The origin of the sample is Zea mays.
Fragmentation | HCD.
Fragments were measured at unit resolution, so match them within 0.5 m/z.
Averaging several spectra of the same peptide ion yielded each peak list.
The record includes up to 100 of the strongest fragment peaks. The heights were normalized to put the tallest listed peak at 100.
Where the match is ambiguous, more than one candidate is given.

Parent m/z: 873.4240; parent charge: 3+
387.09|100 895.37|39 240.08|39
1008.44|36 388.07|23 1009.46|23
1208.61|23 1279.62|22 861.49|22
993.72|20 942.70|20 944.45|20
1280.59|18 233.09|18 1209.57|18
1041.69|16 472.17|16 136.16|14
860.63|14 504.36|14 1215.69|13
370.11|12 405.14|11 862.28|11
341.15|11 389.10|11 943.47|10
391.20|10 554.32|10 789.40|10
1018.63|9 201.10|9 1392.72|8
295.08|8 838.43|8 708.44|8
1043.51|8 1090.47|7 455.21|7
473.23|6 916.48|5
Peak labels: [(387.09, "b3-H2O"), (895.37, "y8"), (240.08, "b2-H2O"), (1008.44, "y9"), (1009.46, "y9 isotope"), (1208.61, "y11"), (1279.62, "y12"), (861.49, "y16²⁺"), (993.72, "y18²⁺"), (1280.59, "y12 isotope"), (1209.57, "y11 isotope"), (136.16, "Y immonium"), (405.14, "b3"), (554.32, "y10²⁺"), (1392.72, "y13"), (838.43, "y7"), (1090.47, "y10-NH3")]
Candidate: EQM[Oxidation]IDTYLN[Deamidated]TLATVLGSM[Oxidation]EEAKK
Estimated confidence: near certain, 99%
Modified residues: oxidation on M3, deamidation on N9 and oxidation on M18; Formula: C111H184N26O42S2; Matched intensity: 59%; Backbone bonds with an ion: 10 of 22; Order not fixed by the main ion series: E1-M3, I4-D5, T6-Y7, L8-T10, S17-K23